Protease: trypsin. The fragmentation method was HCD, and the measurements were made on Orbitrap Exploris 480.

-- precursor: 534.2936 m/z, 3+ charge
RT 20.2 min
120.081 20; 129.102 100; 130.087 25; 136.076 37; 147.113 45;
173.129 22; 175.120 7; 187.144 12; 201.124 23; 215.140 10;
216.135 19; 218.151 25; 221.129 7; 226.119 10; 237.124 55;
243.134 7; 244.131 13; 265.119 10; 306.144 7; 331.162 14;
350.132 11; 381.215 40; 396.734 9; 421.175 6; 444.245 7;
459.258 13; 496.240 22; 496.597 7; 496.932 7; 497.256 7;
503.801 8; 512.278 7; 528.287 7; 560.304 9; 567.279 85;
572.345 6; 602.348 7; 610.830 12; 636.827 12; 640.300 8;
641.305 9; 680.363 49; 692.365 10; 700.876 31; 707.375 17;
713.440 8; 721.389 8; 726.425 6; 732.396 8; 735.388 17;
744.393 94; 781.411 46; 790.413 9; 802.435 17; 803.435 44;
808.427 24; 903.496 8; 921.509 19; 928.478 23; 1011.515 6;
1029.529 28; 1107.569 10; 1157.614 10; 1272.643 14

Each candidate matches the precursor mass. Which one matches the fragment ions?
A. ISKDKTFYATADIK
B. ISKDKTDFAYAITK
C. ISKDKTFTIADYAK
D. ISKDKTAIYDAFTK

Pick C, ISKDKTFTIADYAK.

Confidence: firm, 99%
Fragment annotation: 120.081 (Imm-F); 129.102 (y1-H2O); 130.087 (y1-NH3); 136.076 (Imm-Y); 147.113 (y1); 173.129 (a2); 187.144 (internal TI-CO); 201.124 (b2); 215.140 (internal TI); 216.135 (internal SK); 218.151 (y2); 244.131 (internal KD); 331.162 (internal SKD); 381.215 (y3); 421.175 (internal ADYA); 444.245 (b4); 459.258 (internal SKDK); 496.240 (y4); 496.597 (y13 3+); 496.932 (y13 3+ iso1); 528.287 (prec-H2O 3+); 567.279 (y5); 572.345 (b5); 610.830 (b11 2+); 636.827 (y11 2+); 680.363 (y6); 692.365 (b12 2+); 700.876 (y12 2+); 735.388 (y13-H2O 2+); 744.393 (y13 2+); 781.411 (y7); 803.435 (b7-NH3); 903.496 (b8-H2O); 921.509 (b8); 928.478 (y8); 1011.515 (y9-H2O); 1029.529 (y9); 1157.614 (y10); 1272.643 (y11)